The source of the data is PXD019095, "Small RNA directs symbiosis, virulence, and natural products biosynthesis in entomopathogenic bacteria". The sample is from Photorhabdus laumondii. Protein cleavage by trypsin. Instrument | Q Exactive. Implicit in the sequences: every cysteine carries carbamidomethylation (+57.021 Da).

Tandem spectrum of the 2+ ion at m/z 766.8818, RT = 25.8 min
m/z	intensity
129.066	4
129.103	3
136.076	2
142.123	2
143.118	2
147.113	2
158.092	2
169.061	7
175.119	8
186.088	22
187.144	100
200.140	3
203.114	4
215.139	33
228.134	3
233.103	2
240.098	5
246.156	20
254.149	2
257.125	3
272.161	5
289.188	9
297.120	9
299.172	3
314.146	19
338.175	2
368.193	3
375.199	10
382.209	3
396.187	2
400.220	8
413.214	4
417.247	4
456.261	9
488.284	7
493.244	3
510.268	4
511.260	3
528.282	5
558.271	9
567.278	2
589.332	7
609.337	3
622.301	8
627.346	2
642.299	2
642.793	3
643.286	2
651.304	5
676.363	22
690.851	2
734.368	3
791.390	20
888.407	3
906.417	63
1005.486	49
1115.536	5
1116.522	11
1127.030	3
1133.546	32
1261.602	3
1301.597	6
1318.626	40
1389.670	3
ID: TIGQQVDDSTLEAR
Probability correct: 99%
PTMs: none; Elemental formula: C62H105N19O26; Cleavages seen: 12 of 13; Protein match: Divisome-associated lipoprotein YraP (yraP, A0A6L9JQS6); Protein positions: 40-53; Organism: Photorhabdus laumondii; Residues the ladder does not order: T1-I2
Peaks accounted for:
a2	187.144
y8	906.417
y9	1005.486
y12	1318.626
b2	215.139
y10	1133.546
y6	676.363
int GQ	186.088
y2	246.156
y7	791.390
int GQQ	314.146
y10-NH3	1116.522
y3	375.199
y10-H2O^2	558.271
y1	175.119
b4	400.220
y11-H2O^2	622.301
y5	589.332
y4	488.284
y12-NH3	1301.597
b5	528.282
y10-H2O	1115.536
y12-NH3^2	651.304
b3	272.161
int GQQV	413.214
b5-H2O	510.268
int IGQ	299.172
int QQ	257.125
y11	1261.602
int QV-CO	200.140
b6-H2O	609.337
b4-H2O	382.209
int QV	228.134
y8-H2O	888.407
y10^2	567.278
y1-NH3	158.092
b6	627.346
b3-H2O	254.149